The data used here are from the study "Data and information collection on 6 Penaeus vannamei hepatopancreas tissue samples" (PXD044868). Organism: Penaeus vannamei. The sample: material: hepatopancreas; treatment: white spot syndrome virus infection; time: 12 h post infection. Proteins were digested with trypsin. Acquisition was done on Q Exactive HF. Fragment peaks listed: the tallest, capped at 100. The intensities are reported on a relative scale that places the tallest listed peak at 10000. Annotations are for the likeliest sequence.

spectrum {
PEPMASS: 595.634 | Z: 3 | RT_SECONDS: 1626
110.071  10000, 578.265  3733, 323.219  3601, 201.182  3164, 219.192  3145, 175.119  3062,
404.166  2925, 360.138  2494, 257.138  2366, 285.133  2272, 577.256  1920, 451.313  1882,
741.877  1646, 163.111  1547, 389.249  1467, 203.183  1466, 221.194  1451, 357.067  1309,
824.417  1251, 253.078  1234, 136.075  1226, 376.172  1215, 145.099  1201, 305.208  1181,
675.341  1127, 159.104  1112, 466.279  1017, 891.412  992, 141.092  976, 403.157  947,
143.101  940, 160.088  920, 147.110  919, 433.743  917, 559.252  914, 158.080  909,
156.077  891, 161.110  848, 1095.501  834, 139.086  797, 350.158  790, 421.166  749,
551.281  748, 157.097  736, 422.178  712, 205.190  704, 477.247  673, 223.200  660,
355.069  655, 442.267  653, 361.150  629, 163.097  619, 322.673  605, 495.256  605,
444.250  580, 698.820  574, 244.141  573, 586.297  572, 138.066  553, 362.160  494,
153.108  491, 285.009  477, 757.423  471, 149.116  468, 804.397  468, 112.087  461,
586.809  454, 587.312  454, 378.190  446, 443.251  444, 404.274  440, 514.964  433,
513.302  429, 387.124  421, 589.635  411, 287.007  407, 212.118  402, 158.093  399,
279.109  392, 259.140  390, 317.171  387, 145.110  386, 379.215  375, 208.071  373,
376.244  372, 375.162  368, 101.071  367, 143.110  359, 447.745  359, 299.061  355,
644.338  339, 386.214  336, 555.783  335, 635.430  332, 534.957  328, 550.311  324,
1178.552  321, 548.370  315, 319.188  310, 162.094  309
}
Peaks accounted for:
y1 +R 175.12
y3 +IT 389.25
y6 +GND 675.34
y7 +E 804.40
y8 +S 891.41
y10 +GF 1095.50
b1 +[+304.2054]-H 442.27
b5^2+ 447.75
b7^2+ +SE 555.78
b10^2+ +GND 698.82
y1-NH3 158.09
y2-NH3 259.14
y11-H2O 1178.55
parent-H2O^3+ 589.64
H immonium 110.07
R-NH3 immonium 112.09
Candidates, best first:
1) [+304.2054]-HFTGFSEGNDITR	0.65
2) other	0.35
Observed mass: 1783.880 Da